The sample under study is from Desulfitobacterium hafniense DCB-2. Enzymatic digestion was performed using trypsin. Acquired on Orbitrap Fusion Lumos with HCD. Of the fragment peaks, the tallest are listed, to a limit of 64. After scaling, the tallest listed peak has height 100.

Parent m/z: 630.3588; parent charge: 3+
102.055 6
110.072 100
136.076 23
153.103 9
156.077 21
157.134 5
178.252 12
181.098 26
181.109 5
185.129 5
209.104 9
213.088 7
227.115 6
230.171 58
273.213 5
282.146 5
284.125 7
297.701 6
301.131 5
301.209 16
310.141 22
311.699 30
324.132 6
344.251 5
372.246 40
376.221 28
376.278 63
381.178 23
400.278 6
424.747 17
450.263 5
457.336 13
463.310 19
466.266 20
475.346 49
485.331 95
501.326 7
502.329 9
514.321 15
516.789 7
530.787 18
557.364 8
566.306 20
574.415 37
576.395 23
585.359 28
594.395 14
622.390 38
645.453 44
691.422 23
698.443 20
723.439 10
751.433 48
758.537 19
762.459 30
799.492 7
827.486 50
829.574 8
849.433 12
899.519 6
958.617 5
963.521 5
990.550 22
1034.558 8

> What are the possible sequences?
- [TMT6plex]-GINALEYHADLSK[TMT6plex] [0.99]

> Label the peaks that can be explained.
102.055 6 E immonium
110.072 100 H immonium
136.076 23 Y immonium
153.103 9 ?
156.077 21 ?
157.134 5 ?
178.252 12 ?
181.098 26 ?
181.109 5 ?
185.129 5 ?
209.104 9 ?
213.088 7 ?
227.115 6 ?
230.171 58 intact tag
273.213 5 ?
282.146 5 ?
284.125 7 ?
297.701 6 ?
301.131 5 ?
301.209 16 ?
310.141 22 ?
311.699 30 ?
324.132 6 internal-HAD
344.251 5 ?
372.246 40 ?
376.221 28 ?
376.278 63 y1+
381.178 23 ?
400.278 6 b2+
424.747 17 ?
450.263 5 y6++
457.336 13 ?
463.310 19 y2+
466.266 20 ?
475.346 49 ?
485.331 95 ?
501.326 7 ?
502.329 9 ?
514.321 15 b3+
516.789 7 ?
530.787 18 ?
557.364 8 a4+
566.306 20 ?
574.415 37 ?
576.395 23 y3+
585.359 28 b4+
594.395 14 ?
622.390 38 ?
645.453 44 ?
691.422 23 y4+
698.443 20 b5+
723.439 10 ?
751.433 48 ?
758.537 19 ?
762.459 30 y5+
799.492 7 a6+
827.486 50 b6+
829.574 8 ?
849.433 12 ?
899.519 6 y6+
958.617 5 ?
963.521 5 ?
990.550 22 b7+
1034.558 8 ?

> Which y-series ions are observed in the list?
y1, y2, y3, y4, y5 and y6.

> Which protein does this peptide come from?
DNA 3'-5' helicase (Dhaf_0673, B8FVV2), residues 261 to 273.